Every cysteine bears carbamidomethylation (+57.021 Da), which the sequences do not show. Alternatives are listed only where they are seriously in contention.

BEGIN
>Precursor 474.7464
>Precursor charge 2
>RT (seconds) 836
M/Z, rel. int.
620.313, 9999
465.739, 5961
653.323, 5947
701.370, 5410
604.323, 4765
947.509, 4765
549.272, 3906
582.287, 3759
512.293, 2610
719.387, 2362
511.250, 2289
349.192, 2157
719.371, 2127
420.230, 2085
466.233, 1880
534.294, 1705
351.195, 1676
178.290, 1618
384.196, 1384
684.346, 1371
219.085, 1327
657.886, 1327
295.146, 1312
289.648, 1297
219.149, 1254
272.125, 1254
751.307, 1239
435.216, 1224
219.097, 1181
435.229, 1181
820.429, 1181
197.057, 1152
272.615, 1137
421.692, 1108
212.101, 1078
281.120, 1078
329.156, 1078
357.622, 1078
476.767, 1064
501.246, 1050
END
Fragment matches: 212.10 b2-H2O, 272.13 AEA internal, 349.19 y3, 420.23 y4, 465.74 p-H2O++, 466.23 p-NH3++, 511.25 b5-H2O, 549.27 y5, 582.29 b6-H2O, 620.31 y6, 653.32 b7-H2O, 701.37 y7-H2O, 719.37 y7, 820.43 y8
Rank 1: QTVAEAAMK [very high, 99%]
Mods: none | Formula: C39H69N11O14S | Intensity explained: 54% | Cleavages seen: 6 of 8

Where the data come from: Organism of origin: Brucella abortus. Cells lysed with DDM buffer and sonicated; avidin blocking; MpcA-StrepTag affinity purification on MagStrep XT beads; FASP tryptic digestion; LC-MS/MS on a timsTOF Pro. Cleavage enzyme: trypsin. The spectra were recorded on timsTOF Pro.